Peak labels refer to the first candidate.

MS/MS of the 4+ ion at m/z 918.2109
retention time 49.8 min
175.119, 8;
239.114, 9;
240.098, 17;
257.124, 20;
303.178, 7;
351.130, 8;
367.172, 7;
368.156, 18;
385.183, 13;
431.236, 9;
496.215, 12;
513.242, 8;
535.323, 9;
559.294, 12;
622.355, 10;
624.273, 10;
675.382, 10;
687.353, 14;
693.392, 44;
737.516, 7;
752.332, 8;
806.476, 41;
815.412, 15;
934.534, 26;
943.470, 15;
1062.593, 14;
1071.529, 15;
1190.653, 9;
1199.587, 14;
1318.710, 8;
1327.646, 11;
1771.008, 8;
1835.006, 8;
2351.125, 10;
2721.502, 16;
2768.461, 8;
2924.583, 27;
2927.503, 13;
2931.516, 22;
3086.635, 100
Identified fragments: {"175.119": "y1 +R", "303.178": "y2 +Q", "431.236": "y3 +Q", "559.294": "y4 +Q", "687.353": "y5 +Q", "815.412": "y6 +Q", "943.470": "y7 +Q", "1071.529": "y8 +Q", "1199.587": "y9 +Q", "1327.646": "y10 +Q", "535.323": "b2 +(tmtpro)-MV", "622.355": "b3 +S", "693.392": "b4 +A", "806.476": "b5 +L", "934.534": "b6 +Q", "1062.593": "b7 +Q", "1190.653": "b8 +Q", "1318.710": "b9 +Q", "675.382": "b4-H2O", "257.124": "int. QQ", "385.183": "int. QQQ", "513.242": "int. QQQQ"}
Match: (tmtpro)-MVSALQQQQQQQQQQQQQQQQQQQQQR
Posterior probability: 0.99
Modifications: a TMTpro tag on the N-terminus
Formula: C141[13C]7H246N52[15N]2O53S
Monoisotopic mass: 3668.8111 Da
Mass error: +0.9 ppm
Bond coverage: 18 of 26
Observed mass: 3668.814 Da
Order not shown by the fragments: M1-V2

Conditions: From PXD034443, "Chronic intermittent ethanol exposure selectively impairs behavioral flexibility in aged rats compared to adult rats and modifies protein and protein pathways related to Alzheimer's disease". Biological source: Rattus norvegicus. The protease here was trypsin. Acquired on Q Exactive HF.